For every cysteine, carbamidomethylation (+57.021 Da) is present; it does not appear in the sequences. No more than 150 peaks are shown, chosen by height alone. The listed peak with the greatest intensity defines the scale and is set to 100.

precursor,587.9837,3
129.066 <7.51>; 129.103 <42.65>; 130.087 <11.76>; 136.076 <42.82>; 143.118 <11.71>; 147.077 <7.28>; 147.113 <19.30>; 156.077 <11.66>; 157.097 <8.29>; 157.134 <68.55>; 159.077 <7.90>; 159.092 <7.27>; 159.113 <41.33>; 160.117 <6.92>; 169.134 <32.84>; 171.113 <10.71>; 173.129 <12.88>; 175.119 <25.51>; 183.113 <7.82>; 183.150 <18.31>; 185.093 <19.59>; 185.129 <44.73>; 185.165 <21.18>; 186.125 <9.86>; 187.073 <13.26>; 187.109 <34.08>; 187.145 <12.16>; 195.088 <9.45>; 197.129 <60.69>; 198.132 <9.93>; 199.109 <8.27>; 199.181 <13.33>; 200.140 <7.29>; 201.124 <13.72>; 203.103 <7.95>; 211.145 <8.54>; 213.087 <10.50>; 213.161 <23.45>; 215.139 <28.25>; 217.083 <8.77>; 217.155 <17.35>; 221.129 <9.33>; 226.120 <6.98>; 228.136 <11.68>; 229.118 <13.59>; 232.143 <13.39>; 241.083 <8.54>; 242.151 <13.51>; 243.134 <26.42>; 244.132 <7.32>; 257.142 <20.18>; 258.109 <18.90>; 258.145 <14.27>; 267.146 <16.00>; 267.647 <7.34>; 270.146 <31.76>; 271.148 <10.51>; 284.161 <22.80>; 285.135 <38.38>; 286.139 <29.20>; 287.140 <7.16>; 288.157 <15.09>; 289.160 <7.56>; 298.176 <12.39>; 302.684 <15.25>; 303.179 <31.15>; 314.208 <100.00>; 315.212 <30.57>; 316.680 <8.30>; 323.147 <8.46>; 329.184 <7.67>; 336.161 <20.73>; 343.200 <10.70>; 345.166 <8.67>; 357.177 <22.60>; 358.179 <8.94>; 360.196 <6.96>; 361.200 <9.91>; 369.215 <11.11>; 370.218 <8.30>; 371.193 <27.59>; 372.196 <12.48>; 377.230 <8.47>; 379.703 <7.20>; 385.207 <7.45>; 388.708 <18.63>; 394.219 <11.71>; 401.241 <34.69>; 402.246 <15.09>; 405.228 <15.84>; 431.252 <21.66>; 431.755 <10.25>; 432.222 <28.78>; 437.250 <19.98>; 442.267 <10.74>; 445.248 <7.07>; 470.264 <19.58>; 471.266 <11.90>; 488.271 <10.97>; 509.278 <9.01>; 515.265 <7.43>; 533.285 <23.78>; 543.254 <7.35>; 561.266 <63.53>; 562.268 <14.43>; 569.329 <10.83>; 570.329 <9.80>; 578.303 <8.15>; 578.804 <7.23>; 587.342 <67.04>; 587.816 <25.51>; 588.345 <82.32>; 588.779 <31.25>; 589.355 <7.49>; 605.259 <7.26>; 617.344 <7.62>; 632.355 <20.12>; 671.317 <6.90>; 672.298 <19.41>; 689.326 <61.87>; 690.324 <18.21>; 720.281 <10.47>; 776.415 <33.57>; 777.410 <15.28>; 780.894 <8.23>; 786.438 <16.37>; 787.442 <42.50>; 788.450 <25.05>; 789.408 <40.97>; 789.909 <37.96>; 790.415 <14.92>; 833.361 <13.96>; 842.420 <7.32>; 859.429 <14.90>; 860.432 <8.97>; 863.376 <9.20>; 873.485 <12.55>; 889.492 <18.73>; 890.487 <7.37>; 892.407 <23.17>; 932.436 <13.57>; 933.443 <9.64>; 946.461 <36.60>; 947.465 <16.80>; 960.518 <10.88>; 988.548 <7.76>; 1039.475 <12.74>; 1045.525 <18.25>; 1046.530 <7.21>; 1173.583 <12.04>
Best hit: LAPLGHQVSGIQEEAGR
Match probability: 0.99
Mods: none | Formula: C75H124N24O25 | Calculated mass: 1760.9169 Da | Error: +7.0 ppm | Explained intensity: 29% | Bonds covered: 11 of 16 | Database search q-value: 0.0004 | Protein: Spectrin beta chain (NEMVEDRAFT_v1g165235, A7S1C0) | Residues: 1833-1849 | Organism: Nematostella vectensis | Observed mass: 1760.929 Da | Termini: one end was not made by the enzyme
Ions assigned: 157.134 a2, 175.119 y1, 185.129 b2, 226.120 int(VSG-H2O), 232.143 y2, 244.132 int(VSG), 258.109 int(EAG), 258.145 int(SGI), 303.179 y3, 323.147 int(GHQ), 336.161 y6-H2O^2, 345.166 y6^2, 371.193 int(IQE), 372.196 int(IQE)+i, 405.228 int(PLGH), 432.222 y4, 533.285 int(PLGHQ), 543.254 y5-H2O, 561.266 y5, 562.268 y5+i, 632.355 int(PLGHQV), 671.317 y6-H2O, 672.298 y6-NH3, 689.326 y6, 690.324 y6+i, 780.894 y15-NH3^2, 789.408 y15^2, 789.909 y15^2+i, 790.415 y15^2+2i, 859.429 y8, 860.432 y8+i, 946.461 y9, 947.465 y9+i, 1045.525 y10, 1046.530 y10+i, 1173.583 y11

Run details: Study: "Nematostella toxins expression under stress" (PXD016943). The sample was sourced from Nematostella vectensis. Sample conditions: material: whole polyps (3 females pooled); strain: North Carolina population; treatment: control (20 °C, normal conditions). For digestion, trypsin was used. Run on Q Exactive, fragmented with HCD.